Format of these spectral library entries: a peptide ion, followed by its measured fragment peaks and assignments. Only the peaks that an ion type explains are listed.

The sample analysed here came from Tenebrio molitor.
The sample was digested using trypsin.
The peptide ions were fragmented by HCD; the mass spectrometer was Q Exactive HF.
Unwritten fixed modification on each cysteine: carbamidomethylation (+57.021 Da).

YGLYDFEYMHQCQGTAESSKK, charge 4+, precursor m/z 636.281
```text
mz 110.072 abund 5.19 = imm(H)
mz 120.081 abund 23.27 = imm(F)
mz 129.102 abund 33.47 = y1-H2O
mz 136.076 abund 100.00 = imm(Y)
mz 147.113 abund 8.81 = y1
mz 193.097 abund 6.46 = a2
mz 221.092 abund 15.27 = b2
mz 230.114 abund 22.34 = GTA internal
mz 334.176 abund 8.48 = b3
mz 449.269 abund 8.73 = y4
mz 578.313 abund 6.25 = y5
mz 649.353 abund 10.62 = y6
mz 680.819 abund 7.04 = y12++
mz 746.341 abund 6.20 = y13++
mz 807.422 abund 9.00 = y8
mz 827.867 abund 8.39 = y14++
mz 883.883 abund 5.16 = y15-NH3++
mz 965.927 abund 7.27 = y16++
mz 1023.428 abund 6.20 = y17++
```
Confidence in the match: confident, 99%

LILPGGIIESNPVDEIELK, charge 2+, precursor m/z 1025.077
```text
mz 129.102 abund 29.22 = y1-H2O
mz 130.086 abund 7.76 = y1-NH3
mz 143.118 abund 7.70 = GI-CO internal
mz 147.113 abund 18.58 = y1
mz 155.081 abund 12.21 = PG internal
mz 169.133 abund 6.31 = PV-CO internal
mz 171.113 abund 7.06 = GI internal
mz 183.149 abund 9.81 = LP-CO internal
mz 197.129 abund 7.39 = PV internal
mz 199.180 abund 68.02 = a2
mz 211.144 abund 8.02 = LP internal
mz 212.103 abund 33.86 = NP internal
mz 215.139 abund 7.70 = IE-CO internal
mz 227.175 abund 100.00 = b2
mz 228.134 abund 11.02 = GGI internal
mz 243.132 abund 9.11 = IE internal
mz 260.197 abund 22.30 = y2
mz 312.155 abund 8.39 = PVD internal
mz 325.187 abund 74.37 = LPGG internal
mz 340.259 abund 9.09 = b3
mz 341.221 abund 7.71 = GGII internal
mz 371.232 abund 10.38 = y3-H2O
mz 389.239 abund 12.34 = y3
mz 438.271 abund 40.45 = PGGII internal
mz 502.328 abund 10.22 = y4
mz 551.357 abund 16.00 = b6
mz 567.314 abund 19.75 = PGGIIE internal
mz 631.367 abund 16.86 = y5
mz 664.446 abund 6.95 = b7
mz 683.324 abund 9.81 = PVDEIE internal
mz 746.394 abund 14.77 = y6
mz 855.451 abund 40.62 = y16++
mz 911.995 abund 10.05 = y17++
mz 912.494 abund 12.61 = y17++ iso1
mz 942.513 abund 50.20 = y8
mz 1056.557 abund 15.88 = y9
mz 1143.589 abund 33.03 = y10
mz 1254.618 abund 6.37 = y11-H2O
mz 1272.631 abund 35.55 = y11
mz 1385.716 abund 34.67 = y12
mz 1612.835 abund 7.06 = y15
mz 1709.897 abund 22.69 = y16
```
Confidence in the match: confident, 99%

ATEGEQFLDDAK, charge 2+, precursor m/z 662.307
```text
mz 120.081 abund 35.97 = imm(F)
mz 129.102 abund 100.00 = y1-H2O
mz 130.086 abund 28.79 = y1-NH3
mz 145.097 abund 22.26 = a2
mz 147.113 abund 51.17 = y1
mz 155.082 abund 27.21 = b2-H2O
mz 173.092 abund 22.23 = b2
mz 201.123 abund 18.26 = y2-NH3
mz 218.150 abund 25.08 = y2
mz 333.179 abund 16.58 = y3
mz 341.145 abund 12.59 = b4-H2O
mz 448.203 abund 21.12 = y4
mz 561.287 abund 18.96 = y5
mz 708.357 abund 23.11 = y6
mz 1022.480 abund 29.04 = y9
```
Confidence in the match: confident, 99%

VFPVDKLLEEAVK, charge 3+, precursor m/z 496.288
```text
mz 120.081 abund 100.00 = imm(F)
mz 129.102 abund 31.69 = y1-H2O
mz 130.087 abund 10.91 = y1-NH3
mz 147.113 abund 22.05 = y1
mz 219.149 abund 50.44 = a2
mz 246.180 abund 5.32 = y2
mz 247.144 abund 12.29 = b2
mz 312.156 abund 8.89 = PVD internal
mz 317.218 abund 4.95 = y3
mz 414.243 abund 12.79 = y11+++
mz 440.248 abund 5.46 = PVDK internal
mz 446.260 abund 6.59 = y4
mz 522.800 abund 4.73 = y9++
mz 553.333 abund 4.05 = PVDKL internal
mz 572.335 abund 7.04 = y10++
mz 575.302 abund 7.12 = y5
mz 620.860 abund 20.92 = y11++
mz 688.389 abund 12.96 = y6
mz 801.476 abund 11.37 = y7
mz 929.559 abund 4.63 = y8
mz 1044.594 abund 11.28 = y9
mz 1143.649 abund 4.17 = y10
```
Confidence in the match: confident, 99%